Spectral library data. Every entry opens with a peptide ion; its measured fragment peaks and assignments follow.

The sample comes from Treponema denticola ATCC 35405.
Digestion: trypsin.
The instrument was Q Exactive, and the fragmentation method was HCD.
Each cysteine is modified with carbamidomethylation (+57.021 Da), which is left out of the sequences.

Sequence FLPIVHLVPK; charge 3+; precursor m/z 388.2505
120.081 87 immonium F
120.088 2
129.102 8 y1-H2O
130.087 3 y1-NH3
136.076 100
139.098 6
146.063 1
147.113 6 y1
157.108 1
162.092 1
175.119 2
183.149 12
185.165 1
196.114 2
199.107 2
211.144 6
223.156 2
226.155 5 y2-H2O
227.103 27
232.119 1
233.129 11
233.165 15 a2
235.119 4
237.135 5
244.166 14 y2
249.146 4
251.150 5
252.147 1
261.124 7
261.159 3 b2
263.648 65
266.172 3
277.141 7
277.646 21
283.144 6
294.168 25
297.193 1 y5(2+)
310.212 2
311.140 2
322.668 1
332.209 5
337.182 15
343.234 1 y3
350.219 16
351.180 10
378.214 4
380.171 2
380.200 1
391.220 2
398.182 1
408.192 3
418.714 3
419.278 2
432.711 1
447.271 6
449.288 3
463.304 2
491.297 1
526.289 10
532.361 2
537.257 1
545.253 1
553.302 1
554.284 34
560.357 5
562.370 1
593.378 1 y5
656.334 2
659.424 1
673.357 28
684.327 1
692.446 2 y6
700.368 1
701.352 44
819.399 2
836.421 14
864.415 8
Match confidence: almost certain, 99%

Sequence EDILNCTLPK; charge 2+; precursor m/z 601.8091
120.081 26
129.102 50 y1-H2O
130.086 14 y1-NH3
132.076 5
136.076 20
141.102 5
147.113 30 y1
153.102 4
155.082 5
155.118 4
158.092 6
159.092 8
159.113 4
169.097 9
169.133 4
171.077 6
171.113 17
173.129 6
175.119 24
181.061 16
181.097 12
183.113 5
183.150 5
185.165 3
187.108 6
187.145 10
197.129 7
199.072 26
199.108 13
199.181 10
201.124 17
211.107 4
211.145 4
215.139 10
217.082 17 a2
226.155 21 y2-H2O
227.066 39 b2-H2O
227.175 5
228.134 13
229.117 8
238.119 6
243.134 3
244.074 7
244.166 100 y2
245.077 69 b2
245.126 6
249.123 4
260.197 4
262.086 6
262.152 7
267.109 10
270.146 8
275.081 32
282.145 4
285.119 5
294.145 9
294.181 6 internal TLP-H2O
297.156 4
312.156 15
312.192 6 internal TLP
324.192 11
332.103 3
340.151 8 b3-H2O
341.219 6 internal ILN
342.204 5 internal DIL
352.190 4
357.158 6 internal CTL-H2O
357.252 11 y3
358.118 33 internal NCT-H2O
358.162 9 b3
363.167 7
375.170 5 internal CTL
375.236 10
376.129 13 internal NCT
380.193 9
381.178 5
388.162 5
398.204 9
425.240 4
453.235 4 b4-H2O
457.770 4
458.304 5
471.202 21
489.210 8 internal LNCT
493.278 4
499.283 4
504.279 19
584.282 5
614.347 3
618.331 14 y5
715.348 5 y6-NH3
716.434 25
732.372 26 y6
743.337 3
817.478 22
827.464 7
845.456 18 y7
903.433 4
914.532 32
1102.616 5
Match confidence: almost certain, 99%

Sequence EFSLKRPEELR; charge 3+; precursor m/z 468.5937
120.081 93 immonium F
127.087 6
129.066 5
129.102 100
130.065 25
130.086 27
130.097 7
132.081 13
136.076 82
141.102 9
143.118 15
147.113 41
155.081 6
155.118 5
157.097 5
157.134 6
158.093 12 y1-NH3
159.092 59
169.097 24
170.060 11
171.113 14
173.129 20
175.119 65 y1
178.087 20
181.097 9
183.113 7
183.149 11
185.092 8
185.129 5
185.165 6
186.092 8
187.087 7
187.144 8
195.077 5
197.128 6
199.072 5
199.108 7
200.103 5
201.124 21
207.113 13
211.144 5
215.139 8
223.108 7
226.155 14
229.118 5
231.113 23
238.119 8
240.134 6
244.166 67
246.124 14
247.108 11
249.123 22 a2
251.103 7
251.150 5
256.129 20
259.108 5 b2-H2O
260.197 6
262.151 6
267.152 6
268.164 9
271.177 5 y2-NH3
274.118 10
277.119 8 b2
283.143 5
288.203 31 y2
301.188 9
302.151 5
318.146 8
327.203 10
330.143 8
345.156 5
345.214 18
348.155 8
355.198 7
391.195 5
400.222 10 y6(2+)
417.245 5 y3
419.194 5
431.194 5
444.283 5
449.207 5
450.276 6
459.740 5
464.273 18 y7(2+)
466.231 5
515.321 18
520.817 9 y8(2+)
530.327 6
537.326 7
564.331 30 y9(2+)
580.312 6
593.256 5
613.375 7
643.340 14 y5
645.357 10
659.410 6
701.399 6
708.370 8
823.400 5
840.458 6
Match confidence: almost certain, 99%

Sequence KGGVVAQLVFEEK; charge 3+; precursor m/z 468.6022
120.081 100 immonium F
129.066 10
129.102 81 y1-H2O
130.050 13
130.086 30 y1-NH3
131.081 3
136.076 25
141.067 2
147.113 54 y1
155.119 3
157.062 2
157.098 3 internal GV
169.134 5
173.129 11
175.072 22
175.119 5
183.078 3
183.149 17
185.056 24
185.165 21 internal LV-CO
186.091 3
186.124 3 b2
197.129 16
199.181 10
200.103 14 internal AQ
203.066 4
207.113 17
213.160 17 internal LV
214.119 15 internal GGV
215.141 4
219.149 26 internal VF-CO
222.124 3
231.098 3 internal EE-CO
235.107 2
240.134 26
241.082 3 internal EE-H2O
243.145 4 b3
244.165 5
247.144 17 internal VF
249.124 30 internal FE-CO
256.092 4
256.166 4 internal GVV
257.162 3
258.145 68 y2-H2O
259.093 11 internal EE
276.155 58 y2
277.119 53 internal FE
277.150 3
285.156 3
285.191 6
292.129 3
294.180 13
296.197 3
297.193 5
303.684 3
313.189 13 internal AQL
314.219 25 a4
324.199 5
342.214 51 b4
349.003 3
354.181 3
368.165 3
369.173 6
376.187 12 internal VFE
384.224 6
385.257 5
387.187 50 y3-H2O
405.199 20 y3
406.162 13 internal FEE
413.293 34
423.269 3 b5-H2O
425.256 4
441.284 73 b5
449.237 3
484.323 16 a6
499.279 4
505.235 2
512.321 42 b6
516.247 3
529.346 30
552.265 78 y4
562.323 3
594.371 3
598.411 5
622.370 6 b7-H2O
623.355 17 b7-NH3
640.379 45 b7
651.336 35 y5
661.337 4
662.337 12
708.446 3
753.461 6 b8
764.420 17 y6
804.464 3
834.384 3
875.442 9
891.500 3
Match confidence: almost certain, 99%

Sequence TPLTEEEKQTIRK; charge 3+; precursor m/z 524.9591
120.081 12
127.087 4
129.102 100 y1-H2O
130.086 14 y1-NH3
131.082 7
136.076 41
139.087 3
141.102 4
143.118 11
146.061 4
147.113 20 y1
153.102 6
155.082 5
158.093 4
159.077 16
166.086 3
169.098 4
171.113 28 a2
173.129 3
175.119 26
181.097 4 b2-H2O
183.149 35
185.092 4
186.124 6
187.145 8
197.129 7
199.108 12 b2
201.124 5
203.103 11
211.144 14
213.087 6
213.123 8
215.139 10
218.096 6
222.124 3
226.119 7
231.098 15
235.144 15
240.134 16
241.082 5
244.129 4
244.166 7
246.181 4
258.145 18
259.092 7
263.140 4
265.118 4
288.203 5
290.146 17
294.181 6 b3-H2O
303.214 6 y2
312.191 6 b3
314.693 4 y5-NH3(2+)
315.646 12
326.172 3
341.150 4
341.180 5
360.139 6 internal TEE
385.731 4
387.255 3 y6(2+)
389.251 7
416.298 12 y3
442.772 3 y7-H2O(2+)
451.776 4 y7(2+)
454.270 3
476.271 9
491.281 5
507.296 5 y8-H2O(2+)
516.294 4 y8(2+)
517.355 18
531.327 6
533.231 8
558.291 3
567.295 7
571.813 6 y9-H2O(2+)
580.820 6 y9(2+)
600.373 4
601.379 6
606.320 3
614.834 3
622.337 4 y10-H2O(2+)
622.833 6 y10-NH3(2+)
627.399 4 y5-H2O
628.385 7 y5-NH3
630.285 38
631.342 23 y10(2+)
645.405 28 y5
659.420 7
679.373 4 y11-NH3(2+)
687.883 13 y11(2+)
773.501 11 y6
788.465 14
793.349 9
863.479 3
902.544 9 y7
903.527 4
951.533 4
1031.584 9 y8
1160.630 5 y9
1261.668 5 y10
Match confidence: almost certain, 99%

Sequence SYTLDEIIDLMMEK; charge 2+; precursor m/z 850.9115
120.081 3
129.102 8 y1-H2O
130.086 6 y1-NH3
136.076 21 immonium Y
143.118 1
147.113 11 y1
160.076 3
169.134 5
178.086 7
185.092 2
187.144 31 internal TL-CO
197.129 4 internal TL-H2O
199.072 1
199.181 2 internal II-CO
201.123 4 internal LD-CO
202.087 1
213.087 1
215.139 12 internal TL
217.082 4 internal DE-CO
217.135 2 internal LM-CO
223.108 100 a2
227.175 2 internal II
229.118 15 internal LD
233.095 2 b2-H2O
235.092 2 internal MM-CO
237.123 2 internal YT-CO
240.134 4
243.134 3 internal EI
245.077 17 internal DE
245.131 3 internal LM
247.108 3 internal YT-H2O
251.103 39 b2
258.145 12 y2-H2O
261.090 5 internal ME
263.087 3 internal MM
265.118 4 internal YT
276.156 12 y2
306.145 5
308.124 3
312.155 5 internal TLD-H2O
314.100 1
315.137 1
316.129 1
330.166 12 internal TLD
334.140 30 b3-H2O
340.151 2 internal LDE-H2O
342.202 16 internal IID
352.150 18 b3
358.161 20 internal LDE
360.158 10 internal DLM
392.130 2 internal MME
407.195 17 y3
409.196 5
419.229 4
425.239 2
426.227 2
431.214 1 y7-H2O(2+)
441.198 3
443.250 2
447.223 2 b4-H2O
453.235 3
455.289 2 internal IIDL
459.208 5 internal TLDE
471.246 9 internal LDEI
473.186 2
473.246 4 internal IDLM
489.202 2
491.198 3 internal DLMM
538.237 10 y4
540.235 7
554.282 2
562.252 2 b5-H2O
568.257 2
572.297 1
584.335 2
586.268 7
604.293 1
651.320 7 y5
652.323 7
653.321 7
691.292 2 b6-H2O
699.357 5
717.304 1
766.347 5 y6
767.349 7
768.347 8
830.400 1
831.399 1
879.431 4 y7
880.434 6
881.433 7
992.517 1 y8
993.518 3
994.518 4
1122.561 2
1123.561 3
1237.589 3
1238.588 6
1351.673 2
1452.719 1
Match confidence: almost certain, 99%